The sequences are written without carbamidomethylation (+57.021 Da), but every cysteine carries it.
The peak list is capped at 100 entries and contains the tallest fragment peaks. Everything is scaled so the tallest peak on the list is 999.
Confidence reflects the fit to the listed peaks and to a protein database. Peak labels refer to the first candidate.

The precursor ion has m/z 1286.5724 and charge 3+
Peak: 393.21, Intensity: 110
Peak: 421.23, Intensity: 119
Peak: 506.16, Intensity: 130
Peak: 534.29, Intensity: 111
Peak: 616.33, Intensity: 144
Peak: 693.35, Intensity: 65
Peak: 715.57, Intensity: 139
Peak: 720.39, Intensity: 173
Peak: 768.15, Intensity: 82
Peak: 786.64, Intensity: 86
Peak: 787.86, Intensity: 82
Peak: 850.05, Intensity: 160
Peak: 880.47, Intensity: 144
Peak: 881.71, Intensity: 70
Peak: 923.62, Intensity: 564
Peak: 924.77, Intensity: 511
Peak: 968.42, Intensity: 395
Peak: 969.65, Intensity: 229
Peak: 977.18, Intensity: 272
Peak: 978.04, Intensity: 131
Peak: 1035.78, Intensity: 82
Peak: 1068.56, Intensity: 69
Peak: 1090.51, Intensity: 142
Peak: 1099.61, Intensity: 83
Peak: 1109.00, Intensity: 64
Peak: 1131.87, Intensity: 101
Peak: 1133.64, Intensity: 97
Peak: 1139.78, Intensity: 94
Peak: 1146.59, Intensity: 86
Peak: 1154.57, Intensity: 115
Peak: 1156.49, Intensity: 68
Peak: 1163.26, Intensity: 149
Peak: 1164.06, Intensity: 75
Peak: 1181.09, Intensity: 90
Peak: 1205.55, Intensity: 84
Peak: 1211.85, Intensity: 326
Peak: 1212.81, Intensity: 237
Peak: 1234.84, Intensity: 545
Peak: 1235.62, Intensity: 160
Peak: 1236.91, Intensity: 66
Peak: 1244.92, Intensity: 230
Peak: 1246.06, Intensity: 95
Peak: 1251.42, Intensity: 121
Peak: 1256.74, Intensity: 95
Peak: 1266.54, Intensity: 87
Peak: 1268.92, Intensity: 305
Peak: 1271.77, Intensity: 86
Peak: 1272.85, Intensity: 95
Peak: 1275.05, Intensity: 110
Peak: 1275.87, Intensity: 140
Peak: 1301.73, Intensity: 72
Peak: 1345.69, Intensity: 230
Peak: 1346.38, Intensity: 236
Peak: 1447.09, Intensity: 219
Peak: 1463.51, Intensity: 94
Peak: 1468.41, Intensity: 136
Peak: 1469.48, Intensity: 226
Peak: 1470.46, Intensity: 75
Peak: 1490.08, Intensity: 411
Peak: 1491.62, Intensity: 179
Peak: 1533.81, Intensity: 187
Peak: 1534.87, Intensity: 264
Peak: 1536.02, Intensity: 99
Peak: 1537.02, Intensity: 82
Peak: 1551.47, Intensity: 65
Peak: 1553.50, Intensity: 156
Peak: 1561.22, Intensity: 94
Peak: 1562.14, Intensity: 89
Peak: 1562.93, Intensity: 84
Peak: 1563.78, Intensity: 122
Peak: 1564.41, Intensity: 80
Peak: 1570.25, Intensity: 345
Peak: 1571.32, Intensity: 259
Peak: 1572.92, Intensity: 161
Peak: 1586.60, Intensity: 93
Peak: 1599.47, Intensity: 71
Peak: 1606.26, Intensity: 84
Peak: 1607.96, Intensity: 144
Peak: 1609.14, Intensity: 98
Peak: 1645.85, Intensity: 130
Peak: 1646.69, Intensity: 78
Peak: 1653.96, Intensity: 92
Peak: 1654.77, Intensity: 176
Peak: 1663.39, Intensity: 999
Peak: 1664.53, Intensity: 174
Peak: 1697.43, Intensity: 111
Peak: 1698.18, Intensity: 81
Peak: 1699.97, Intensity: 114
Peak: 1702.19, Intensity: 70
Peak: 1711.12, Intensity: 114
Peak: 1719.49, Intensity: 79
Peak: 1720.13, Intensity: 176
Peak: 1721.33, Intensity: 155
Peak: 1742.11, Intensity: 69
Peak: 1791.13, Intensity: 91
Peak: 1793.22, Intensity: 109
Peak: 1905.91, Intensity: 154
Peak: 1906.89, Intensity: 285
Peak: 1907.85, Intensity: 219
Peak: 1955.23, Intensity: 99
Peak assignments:
y5: 616.33
y6: 715.57
y7: 786.64
y8: 923.62
y10: 1139.78
y16^2: 977.18
y20^2: 1244.92
y21^2: 1301.73
y25^2: 1490.08
y27^3: 1109.00
b4: 421.23
b5: 534.29
b6: 720.39
b7: 880.47
b9: 1068.56
b11: 1256.74
b16: 1905.91
b24^2: 1468.41
b19^2 or y19^2: 1163.26
y13 or b13: 1533.81
Matches:
1. [-17.0265]-QDGHLWCSTTSNYEQDQKYSFCTDHAVLVQTR, probability 99%
Chemical formula: C165H241N47O57S2; Precursor mass error: +2.8 ppm; Matched intensity: 22%; Bonds covered: 13 of 31; Species: Mus musculus; Order taken from the database: Q1-H4, S8-T9, T10-S11, Y13-D16, Q17-C22, T23-D24, L28-R32

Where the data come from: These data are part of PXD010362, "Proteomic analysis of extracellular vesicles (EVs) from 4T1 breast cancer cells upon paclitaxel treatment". The sample derives from Mus musculus. Experimental condition: strain: 4T1; material: extracellular vesicles; treatment: vehicle (cremophor); time: 72 h; medium: EV-depleted medium with 5% FBS. Instrument | LTQ Orbitrap Elite. The fragment scans are low resolution (about ±0.5 m/z).